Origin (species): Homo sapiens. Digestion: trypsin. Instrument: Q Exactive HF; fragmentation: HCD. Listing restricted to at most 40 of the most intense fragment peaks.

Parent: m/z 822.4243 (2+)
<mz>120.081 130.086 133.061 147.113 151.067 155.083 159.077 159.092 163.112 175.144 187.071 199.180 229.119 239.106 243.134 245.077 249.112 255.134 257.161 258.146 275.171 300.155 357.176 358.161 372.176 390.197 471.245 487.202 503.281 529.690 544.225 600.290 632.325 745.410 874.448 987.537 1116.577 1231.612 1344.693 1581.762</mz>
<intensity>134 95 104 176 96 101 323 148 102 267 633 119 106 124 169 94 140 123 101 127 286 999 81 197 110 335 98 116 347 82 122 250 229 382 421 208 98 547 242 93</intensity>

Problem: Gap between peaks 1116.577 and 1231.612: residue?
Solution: With a residue mass of 115.027, aspartate (D) matches the gap of 115.035.

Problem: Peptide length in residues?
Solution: 14 amino acid residues.

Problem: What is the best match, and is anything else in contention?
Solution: DALIDELELELDQK, very strong, 99%

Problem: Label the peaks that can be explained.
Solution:
- y1, 147.113
- y2, 275.171
- y3, 390.197
- y4, 503.281
- y5, 632.325
- y6, 745.410
- y7, 874.448
- y8, 987.537
- y9, 1116.577
- y10, 1231.612
- y11, 1344.693
- b2, 187.071
- b3, 300.155
- y1-NH3, 130.086
- y2-H2O, 257.161
- y2-NH3, 258.146
- a2, 159.077
- internal ID, 229.119
- internal EL, 243.134
- internal DE, 245.077
- internal LDQ, 357.176
- internal IDE, 358.161
- internal ELE, 372.176
- internal LIDE, 471.245
- internal DELE, 487.202